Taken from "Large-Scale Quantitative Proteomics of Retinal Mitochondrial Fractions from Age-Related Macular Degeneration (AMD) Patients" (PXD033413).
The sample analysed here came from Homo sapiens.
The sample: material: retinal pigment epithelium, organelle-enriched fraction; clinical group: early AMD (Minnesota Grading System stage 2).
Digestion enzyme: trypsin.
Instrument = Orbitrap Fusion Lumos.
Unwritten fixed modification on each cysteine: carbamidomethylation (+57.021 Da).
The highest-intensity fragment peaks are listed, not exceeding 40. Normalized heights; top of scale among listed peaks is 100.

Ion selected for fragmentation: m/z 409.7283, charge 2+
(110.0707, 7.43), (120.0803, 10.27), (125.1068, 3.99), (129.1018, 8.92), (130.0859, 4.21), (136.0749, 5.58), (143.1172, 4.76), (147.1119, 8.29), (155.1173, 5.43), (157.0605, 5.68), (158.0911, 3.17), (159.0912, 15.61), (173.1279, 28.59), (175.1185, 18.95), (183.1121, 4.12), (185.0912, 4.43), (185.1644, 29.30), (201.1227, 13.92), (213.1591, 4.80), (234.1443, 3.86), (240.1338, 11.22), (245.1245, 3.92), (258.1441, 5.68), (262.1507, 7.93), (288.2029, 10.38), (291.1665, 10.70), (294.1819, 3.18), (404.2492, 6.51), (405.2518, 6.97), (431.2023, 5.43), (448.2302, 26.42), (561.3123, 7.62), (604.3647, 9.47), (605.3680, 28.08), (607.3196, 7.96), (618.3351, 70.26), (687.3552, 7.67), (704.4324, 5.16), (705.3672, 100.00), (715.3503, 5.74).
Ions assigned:
* 158.0911 = y1-NH3
* 159.0912 = imm. W
* 173.1279 = a2
* 175.1185 = y1
* 183.1121 = b2-H2O
* 201.1227 = b2
* 240.1338 = b3-H2O
* 245.1245 = y2-NH3
* 258.1441 = b3
* 262.1507 = y2
* 431.2023 = y3-NH3
* 448.2302 = y3
* 561.3123 = y4
* 618.3351 = y5
* 687.3552 = y6-H2O
* 705.3672 = y6
Possible sequences:
  LSGLWSR | very high
Intensity explained: 62%
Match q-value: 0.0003
Taxon: Homo sapiens
Order not fixed by the main ion series: none